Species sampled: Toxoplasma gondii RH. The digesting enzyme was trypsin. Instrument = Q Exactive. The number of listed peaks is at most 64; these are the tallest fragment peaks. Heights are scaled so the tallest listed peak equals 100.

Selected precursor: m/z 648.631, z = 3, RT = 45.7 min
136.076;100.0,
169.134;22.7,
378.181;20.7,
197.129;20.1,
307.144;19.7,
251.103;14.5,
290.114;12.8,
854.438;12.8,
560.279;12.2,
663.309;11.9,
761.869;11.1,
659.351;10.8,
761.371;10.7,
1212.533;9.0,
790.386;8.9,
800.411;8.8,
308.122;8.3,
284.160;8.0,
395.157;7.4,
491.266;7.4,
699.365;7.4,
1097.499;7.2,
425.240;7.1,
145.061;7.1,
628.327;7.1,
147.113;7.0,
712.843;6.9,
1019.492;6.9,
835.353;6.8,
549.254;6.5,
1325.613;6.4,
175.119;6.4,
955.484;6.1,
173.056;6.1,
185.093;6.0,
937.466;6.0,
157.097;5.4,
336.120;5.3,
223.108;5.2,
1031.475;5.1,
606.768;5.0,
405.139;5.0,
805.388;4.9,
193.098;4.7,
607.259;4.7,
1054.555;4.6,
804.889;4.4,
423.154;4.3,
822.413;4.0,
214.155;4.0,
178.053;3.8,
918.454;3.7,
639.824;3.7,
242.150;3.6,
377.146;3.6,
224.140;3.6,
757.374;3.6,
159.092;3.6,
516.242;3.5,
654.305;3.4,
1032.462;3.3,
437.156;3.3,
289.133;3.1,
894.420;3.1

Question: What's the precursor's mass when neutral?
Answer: 1942.871 Da, i.e. (m/z − 1.00728) × 3.

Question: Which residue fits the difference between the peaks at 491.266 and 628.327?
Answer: A residue mass of 137.059, that of histidine (H), matches the observed gap of 137.061.

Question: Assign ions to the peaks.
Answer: Imm-Y at 136.08 | a2 at 145.06 | y1 at 147.11 | SP-28 internal at 157.10 | PV-28 internal at 169.13 | b2 at 173.06 | SP internal at 185.09 | PV internal at 197.13 | YS-28 internal at 223.11 | YS internal at 251.10 | SPV internal at 284.16 | y2-18 at 289.13 | y2-17 at 290.11 | y2 at 307.14 | a3 at 308.12 | b3 at 336.12 | y3 at 378.18 | a4 at 395.16 | b4-18 at 405.14 | b4 at 423.15 | PVID internal at 425.24 | y4 at 491.27 | y9(2+) at 549.25 | y10(2+) at 606.77 | y5 at 628.33 | y11-18(2+) at 654.31 | y11(2+) at 663.31 | y6 at 699.37 | y12(2+) at 712.84 | y13(2+) at 761.37 | y13(2+) M+1 at 761.87 | y7 at 800.41 | y14(2+) at 804.89 | y14(2+) M+1 at 805.39 | y8 at 937.47 | y9 at 1097.50 | y10 at 1212.53 | y11 at 1325.61

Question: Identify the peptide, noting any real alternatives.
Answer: N[Deamidated]GYSPVIDC[Carbamidomethyl]HTAHIAC[Carbamidomethyl]K, near certain, 98%

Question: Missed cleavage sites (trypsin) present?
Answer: Zero.

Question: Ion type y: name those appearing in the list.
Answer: y1, y2, y3, y4, y5, y6, y7, y8, y9, y10, y11, y12, y13 and y14.

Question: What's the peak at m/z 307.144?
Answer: You are looking at y2 at m/z 307.144, which corresponds to the last 2 residues (CK), charge 1+.

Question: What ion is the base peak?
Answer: The peak at m/z 136.076 comes from Imm-Y, that is, the immonium ion of tyrosine.